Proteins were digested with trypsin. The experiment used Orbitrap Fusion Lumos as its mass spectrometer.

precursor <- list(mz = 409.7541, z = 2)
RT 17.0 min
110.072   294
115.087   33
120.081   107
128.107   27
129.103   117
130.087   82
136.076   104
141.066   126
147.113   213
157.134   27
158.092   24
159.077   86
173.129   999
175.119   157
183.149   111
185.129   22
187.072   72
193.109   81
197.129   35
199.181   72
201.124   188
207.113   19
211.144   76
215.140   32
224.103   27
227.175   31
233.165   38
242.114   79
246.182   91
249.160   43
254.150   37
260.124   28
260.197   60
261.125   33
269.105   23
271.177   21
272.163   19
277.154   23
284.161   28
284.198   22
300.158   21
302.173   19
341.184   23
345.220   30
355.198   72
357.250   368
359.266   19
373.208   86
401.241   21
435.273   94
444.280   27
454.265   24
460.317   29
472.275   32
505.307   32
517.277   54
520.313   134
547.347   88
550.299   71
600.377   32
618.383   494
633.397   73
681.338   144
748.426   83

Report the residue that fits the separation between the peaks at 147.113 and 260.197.
The residue matching the gap of 113.084 is leucine or isoleucine (L/I), residue mass 113.084.

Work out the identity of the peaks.
y1-H2O: 129.103
y1-NH3: 130.087
y1: 147.113
a2: 173.129
b2: 201.124
internal LAS-H2O: 254.150
y2: 260.197
internal LAS: 272.163
precursor-NH3++: 401.241
a5: 444.280
b5-H2O: 454.265
b5: 472.275
y6-H2O: 600.377
y6: 618.383

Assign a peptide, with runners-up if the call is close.
  SLLASSIK (fairly high, 90%)
  SLALSSIK (very low, 5%)

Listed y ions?
y1, y2 and y6.

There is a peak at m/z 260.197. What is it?
m/z 260.197 is y2: the last 2 residues (IK), charge 1+.

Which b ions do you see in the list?
b2 and b5.